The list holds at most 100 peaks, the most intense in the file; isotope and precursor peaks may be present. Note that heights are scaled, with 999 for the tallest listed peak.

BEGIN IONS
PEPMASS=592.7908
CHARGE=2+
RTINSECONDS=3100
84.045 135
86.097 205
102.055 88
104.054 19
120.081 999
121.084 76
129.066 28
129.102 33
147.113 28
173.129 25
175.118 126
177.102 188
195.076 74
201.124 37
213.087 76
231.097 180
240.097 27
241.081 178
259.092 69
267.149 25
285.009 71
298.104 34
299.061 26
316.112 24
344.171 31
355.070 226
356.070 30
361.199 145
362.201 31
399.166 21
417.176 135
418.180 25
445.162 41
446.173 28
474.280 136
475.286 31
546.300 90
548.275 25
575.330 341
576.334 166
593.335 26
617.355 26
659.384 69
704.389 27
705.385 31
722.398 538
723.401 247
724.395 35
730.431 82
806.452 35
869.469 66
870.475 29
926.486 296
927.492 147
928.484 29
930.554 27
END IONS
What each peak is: 175.118 [y1+ +R], 361.199 [y2+ +W], 474.280 [y3+ +L], 575.330 [y4+ +T], 722.398 [y5+ +F], 869.469 [y6+ +F], 926.486 [y7+ +G], 259.092 [b2+ +EE], 316.112 [b3+ +G], 344.171 [y2-NH3+], 704.389 [y5-H2O+], 705.385 [y5-NH3+], 241.081 [b2-H2O+], 298.104 [b3-H2O+], 102.055 [a1+], 231.097 [a2+], 84.045 [imm(E-H2O)], 86.097 [imm(L/I)], 120.081 [imm(F)], 121.084 [imm(F) isotope], 362.201 [y2+ isotope], 475.286 [y3+ isotope], 576.334 [y4+ isotope], 723.401 [y5+ isotope], 870.475 [y6+ isotope], 927.492 [y7+ isotope]
Ranked matches: {"EEGFFTLWR": 0.99}
Modified residues: none | Elemental formula: C57H77N13O15 | Precursor error: +0.7 ppm | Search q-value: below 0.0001 | Measured neutral mass: 1183.567 Da | Order not fixed by the main ion series: none

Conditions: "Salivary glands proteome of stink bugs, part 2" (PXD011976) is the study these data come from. The sample is from Nezara viridula. Digestion: trypsin. The instrument in this experiment was Q Exactive Plus.